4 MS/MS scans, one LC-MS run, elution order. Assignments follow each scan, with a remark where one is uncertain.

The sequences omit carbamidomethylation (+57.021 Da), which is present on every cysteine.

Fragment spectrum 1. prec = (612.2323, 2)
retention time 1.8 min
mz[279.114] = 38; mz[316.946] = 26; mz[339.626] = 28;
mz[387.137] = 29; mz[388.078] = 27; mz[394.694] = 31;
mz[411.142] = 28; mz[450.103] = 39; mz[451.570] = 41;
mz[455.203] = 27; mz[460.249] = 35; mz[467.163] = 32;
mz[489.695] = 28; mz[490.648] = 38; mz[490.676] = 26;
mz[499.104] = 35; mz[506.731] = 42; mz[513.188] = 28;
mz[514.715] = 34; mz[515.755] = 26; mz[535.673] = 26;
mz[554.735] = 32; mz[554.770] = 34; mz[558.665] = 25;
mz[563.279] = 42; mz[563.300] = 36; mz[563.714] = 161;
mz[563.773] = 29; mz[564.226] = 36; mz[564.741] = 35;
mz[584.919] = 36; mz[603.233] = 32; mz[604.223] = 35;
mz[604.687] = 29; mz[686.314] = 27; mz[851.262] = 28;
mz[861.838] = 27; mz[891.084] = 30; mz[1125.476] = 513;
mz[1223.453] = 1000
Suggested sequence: no reliable match

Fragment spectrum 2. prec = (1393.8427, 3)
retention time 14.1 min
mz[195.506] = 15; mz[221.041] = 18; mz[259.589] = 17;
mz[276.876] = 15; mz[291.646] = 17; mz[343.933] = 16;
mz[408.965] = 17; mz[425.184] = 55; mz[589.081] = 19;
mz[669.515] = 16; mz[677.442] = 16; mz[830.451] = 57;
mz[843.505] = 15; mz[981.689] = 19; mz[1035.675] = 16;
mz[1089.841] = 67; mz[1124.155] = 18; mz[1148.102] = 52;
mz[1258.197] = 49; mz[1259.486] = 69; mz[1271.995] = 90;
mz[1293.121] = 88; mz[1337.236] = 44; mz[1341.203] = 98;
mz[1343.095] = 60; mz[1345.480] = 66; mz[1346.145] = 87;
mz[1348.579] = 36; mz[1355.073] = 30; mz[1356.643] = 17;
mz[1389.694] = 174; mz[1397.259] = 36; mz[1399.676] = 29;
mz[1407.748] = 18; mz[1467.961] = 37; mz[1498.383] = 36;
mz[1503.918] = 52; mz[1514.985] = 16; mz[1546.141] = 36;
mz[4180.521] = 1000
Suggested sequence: unidentified

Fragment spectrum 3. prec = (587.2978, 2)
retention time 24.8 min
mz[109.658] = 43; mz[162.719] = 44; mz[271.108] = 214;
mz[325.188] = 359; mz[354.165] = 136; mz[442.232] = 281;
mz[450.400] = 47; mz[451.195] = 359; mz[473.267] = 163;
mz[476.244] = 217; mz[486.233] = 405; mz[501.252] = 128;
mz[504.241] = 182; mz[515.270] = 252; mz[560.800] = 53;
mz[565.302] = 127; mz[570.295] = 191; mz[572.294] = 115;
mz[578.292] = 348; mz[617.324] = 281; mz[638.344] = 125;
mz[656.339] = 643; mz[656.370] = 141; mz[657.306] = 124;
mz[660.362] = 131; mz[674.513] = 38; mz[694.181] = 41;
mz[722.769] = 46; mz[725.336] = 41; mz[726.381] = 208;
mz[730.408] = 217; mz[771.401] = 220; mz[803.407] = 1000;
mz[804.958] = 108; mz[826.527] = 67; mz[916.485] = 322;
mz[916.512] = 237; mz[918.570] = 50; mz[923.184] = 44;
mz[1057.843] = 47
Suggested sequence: EQLWVDQQK (35%); alternatively EQLFAVSHDK (15%)
The fragments do not clearly separate these candidates.
Annotation for the leading candidate:
mz[109.658] = 43 (?); mz[162.719] = 44 (?); mz[271.108] = 214 (?);
mz[325.188] = 359 (?); mz[354.165] = 136 (b3-NH3); mz[442.232] = 281 (?);
mz[450.400] = 47 (?); mz[451.195] = 359 (?); mz[473.267] = 163 (?);
mz[476.244] = 217 (?); mz[486.233] = 405 (?); mz[501.252] = 128 (?);
mz[504.241] = 182 (?); mz[515.270] = 252 (?); mz[560.800] = 53 (?);
mz[565.302] = 127 (?); mz[570.295] = 191 (?); mz[572.294] = 115 (?);
mz[578.292] = 348 (p-H2O 2+); mz[617.324] = 281 (y5); mz[638.344] = 125 (?);
mz[656.339] = 643 (b5); mz[656.370] = 141 (?); mz[657.306] = 124 (?);
mz[660.362] = 131 (?); mz[674.513] = 38 (?); mz[694.181] = 41 (?);
mz[722.769] = 46 (?); mz[725.336] = 41 (?); mz[726.381] = 208 (?);
mz[730.408] = 217 (?); mz[771.401] = 220 (?); mz[803.407] = 1000 (y6);
mz[804.958] = 108 (?); mz[826.527] = 67 (?); mz[916.485] = 322 (y7);
mz[916.512] = 237 (?); mz[918.570] = 50 (?); mz[923.184] = 44 (?);
mz[1057.843] = 47 (?)

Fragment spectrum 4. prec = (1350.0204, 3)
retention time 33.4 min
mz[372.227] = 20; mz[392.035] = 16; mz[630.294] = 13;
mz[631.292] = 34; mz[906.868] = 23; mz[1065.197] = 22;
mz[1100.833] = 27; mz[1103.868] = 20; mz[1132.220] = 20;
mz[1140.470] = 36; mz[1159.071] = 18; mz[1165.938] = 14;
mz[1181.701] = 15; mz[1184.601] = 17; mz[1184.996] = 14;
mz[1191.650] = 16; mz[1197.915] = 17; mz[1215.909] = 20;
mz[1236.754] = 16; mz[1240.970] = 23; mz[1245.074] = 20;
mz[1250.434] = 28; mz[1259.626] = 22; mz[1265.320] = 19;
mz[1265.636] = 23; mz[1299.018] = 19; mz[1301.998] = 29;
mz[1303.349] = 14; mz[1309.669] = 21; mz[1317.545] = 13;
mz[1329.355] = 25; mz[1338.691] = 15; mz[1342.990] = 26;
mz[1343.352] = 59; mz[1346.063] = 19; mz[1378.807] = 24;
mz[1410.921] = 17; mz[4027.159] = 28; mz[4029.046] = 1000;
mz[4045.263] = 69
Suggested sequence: no confident match

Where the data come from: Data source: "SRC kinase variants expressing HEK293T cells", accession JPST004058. Species: Homo sapiens. Experimental condition: strain: HEK293T; material: cell lysate; extract: TiO2 phosphopeptide enrichment. The peptides come from proteins digested with trypsin.